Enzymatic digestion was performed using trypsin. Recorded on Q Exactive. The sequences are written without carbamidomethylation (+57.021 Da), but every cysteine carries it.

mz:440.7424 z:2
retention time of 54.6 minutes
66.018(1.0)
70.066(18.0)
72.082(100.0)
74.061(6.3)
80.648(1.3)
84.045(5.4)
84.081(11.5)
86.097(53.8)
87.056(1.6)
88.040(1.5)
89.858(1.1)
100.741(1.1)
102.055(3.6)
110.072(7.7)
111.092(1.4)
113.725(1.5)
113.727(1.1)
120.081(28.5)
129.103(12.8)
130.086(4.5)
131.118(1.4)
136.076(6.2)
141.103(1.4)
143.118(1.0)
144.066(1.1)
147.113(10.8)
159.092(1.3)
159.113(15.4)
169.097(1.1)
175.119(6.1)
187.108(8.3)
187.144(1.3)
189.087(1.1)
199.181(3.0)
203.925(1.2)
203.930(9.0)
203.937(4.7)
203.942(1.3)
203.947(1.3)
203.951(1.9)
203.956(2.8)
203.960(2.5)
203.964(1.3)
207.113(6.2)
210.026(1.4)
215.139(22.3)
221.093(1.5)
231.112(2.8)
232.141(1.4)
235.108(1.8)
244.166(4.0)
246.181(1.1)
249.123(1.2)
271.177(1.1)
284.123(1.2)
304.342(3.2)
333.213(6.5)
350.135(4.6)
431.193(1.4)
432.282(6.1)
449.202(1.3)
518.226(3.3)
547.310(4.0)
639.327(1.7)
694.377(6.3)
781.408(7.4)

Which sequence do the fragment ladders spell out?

The precursor at m/z 440.7424 with charge 2+ has a neutral mass of 879.470 Da.

y-ion ladder, read starting at the C-terminus, from H2O plus a proton (19.018):
y1 147.113: +128.095 = K
y2 246.181: +99.068 = V
y3 333.213: +87.032 = S
y4 432.282: +99.069 = V
y5 547.310: +115.028 = D
y6 694.377: +147.067 = F
y7 781.408: +87.031 = S
Subtract the last y ion from the whole peptide (MH+): 99.07 = V

b ladder, starting at 1.007 for a proton, read from the N-terminus:
b2 187.108: +186.101 = maybe S + V; order not shown
b4 449.202: +262.094 = maybe D + F, or M + M; order not shown

Matched peptide: VSFDVSVK. Calculated mass: 879.470 Da.

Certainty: near certain
What each peak is: {"y(1)": 147.113, "y(2)": 246.181, "y(3)": 333.213, "y(4)": 432.282, "y(5)": 547.310, "y(6)": 694.377, "y(7)": 781.408, "b(2)": 187.108, "b(4)": 449.202, "y(1)-H2O": 129.103, "y(1)-NH3": 130.086, "b(2)-H2O": 169.097, "b(4)-H2O": 431.193, "a(2)": 159.113, "int. SF-CO": 207.113, "int. SF": 235.108, "int. SFD": 350.135, "V immonium": 72.082, "K-NH3 immonium": 84.081, "D immonium": 88.040, "F immonium": 120.081}